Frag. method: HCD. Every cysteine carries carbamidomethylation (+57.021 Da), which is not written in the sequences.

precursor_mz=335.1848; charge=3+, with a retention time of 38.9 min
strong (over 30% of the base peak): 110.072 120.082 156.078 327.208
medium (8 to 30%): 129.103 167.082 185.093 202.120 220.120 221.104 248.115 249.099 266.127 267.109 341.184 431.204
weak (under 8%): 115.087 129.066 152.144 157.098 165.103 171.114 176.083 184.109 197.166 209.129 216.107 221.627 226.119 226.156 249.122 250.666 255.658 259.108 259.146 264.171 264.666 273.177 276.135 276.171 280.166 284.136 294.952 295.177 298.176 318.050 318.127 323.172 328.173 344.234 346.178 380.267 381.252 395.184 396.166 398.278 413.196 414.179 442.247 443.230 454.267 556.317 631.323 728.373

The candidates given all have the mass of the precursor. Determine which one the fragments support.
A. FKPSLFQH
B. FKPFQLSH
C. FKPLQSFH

Candidate A: FKPSLFQH. Matched fragment ions of the b and y series: 7 for A, 4 for B and 4 for C.

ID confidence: 98%
Interpreted peaks: 110.072 -> H immonium, 120.082 -> F immonium, 156.078 -> y_1, 157.098 -> internal PS-CO, 167.082 -> internal PS-H2O, 185.093 -> internal PS, 216.107 -> y_3^2, 221.627 -> b_4-H2O^2, 226.156 -> internal KP, 259.146 -> b_2-NH3, 266.127 -> y_2-H2O, 267.109 -> y_2-NH3, 276.135 -> internal FQ, 276.171 -> b_2, 280.166 -> internal PSL-H2O, 284.136 -> y_2, 298.176 -> internal PSL, 413.196 -> y_3-H2O, 414.179 -> y_3-NH3, 431.204 -> y_3, 442.247 -> b_4-H2O, 443.230 -> b_4-NH3, 556.317 -> b_5-NH3, 631.323 -> y_5, 728.373 -> y_6